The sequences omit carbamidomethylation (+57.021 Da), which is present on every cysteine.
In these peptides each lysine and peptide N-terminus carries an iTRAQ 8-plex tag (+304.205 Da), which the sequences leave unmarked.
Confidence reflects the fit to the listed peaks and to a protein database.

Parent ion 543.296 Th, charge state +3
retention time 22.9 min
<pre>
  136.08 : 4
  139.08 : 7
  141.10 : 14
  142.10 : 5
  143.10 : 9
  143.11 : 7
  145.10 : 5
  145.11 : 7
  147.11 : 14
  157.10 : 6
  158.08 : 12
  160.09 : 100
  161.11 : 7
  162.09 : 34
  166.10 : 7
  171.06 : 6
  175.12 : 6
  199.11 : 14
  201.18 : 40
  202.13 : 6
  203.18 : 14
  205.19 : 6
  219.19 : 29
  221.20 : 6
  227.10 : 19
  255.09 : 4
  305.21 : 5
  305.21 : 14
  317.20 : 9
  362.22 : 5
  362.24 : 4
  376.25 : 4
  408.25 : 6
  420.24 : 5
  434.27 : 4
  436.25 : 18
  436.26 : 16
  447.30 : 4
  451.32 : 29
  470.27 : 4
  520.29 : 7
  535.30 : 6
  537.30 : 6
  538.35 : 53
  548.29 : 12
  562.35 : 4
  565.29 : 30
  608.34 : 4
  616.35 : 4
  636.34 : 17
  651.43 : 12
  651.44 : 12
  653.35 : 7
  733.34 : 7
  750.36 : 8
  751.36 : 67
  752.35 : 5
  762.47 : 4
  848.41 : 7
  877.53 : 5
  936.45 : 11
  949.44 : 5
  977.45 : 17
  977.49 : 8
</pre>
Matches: {"MEADPELSK": 0.99}
PTMs: only the fixed ones
Chemical formula: C56[13C]14H118N16[15N]2O23S
Matched intensity: 35%
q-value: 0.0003
Taxon: Mus musculus
Order not shown by the fragments: none
Identified fragments: 451.32 is y1 | 538.35 is y2 | 651.44 is y3 | 877.53 is y5 | 436.26 is b1 | 565.29 is b2 | 636.34 is b3 | 751.36 is b4 | 848.41 is b5 | 977.45 is b6 | 762.47 is y4-H2O | 733.34 is b4-H2O | 408.25 is a1 | 608.34 is a3 | 537.30 is parent-H2O+++ | 305.21 is cleaved tag

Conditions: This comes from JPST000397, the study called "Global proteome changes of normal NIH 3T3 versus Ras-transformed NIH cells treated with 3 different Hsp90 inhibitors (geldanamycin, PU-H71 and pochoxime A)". The sample was prepared from Mus musculus. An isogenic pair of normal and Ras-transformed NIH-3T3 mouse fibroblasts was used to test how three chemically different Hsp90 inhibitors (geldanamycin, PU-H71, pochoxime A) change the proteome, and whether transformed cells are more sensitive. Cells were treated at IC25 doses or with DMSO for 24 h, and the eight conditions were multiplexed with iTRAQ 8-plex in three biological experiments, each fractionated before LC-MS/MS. Conditions of this sample: material: cultured fibroblast cells; time: 24 h treatment; medium: DMEM with 10% fetal bovine serum; mixed in run: normal NIH-3T3 and Ras-transformed NIH-3T3 cells treated with vehicle (DMSO), geldanamycin, PU-H71 or pochoxime A. Digestion was done with trypsin. For these measurements the instrument was TripleTOF 5600.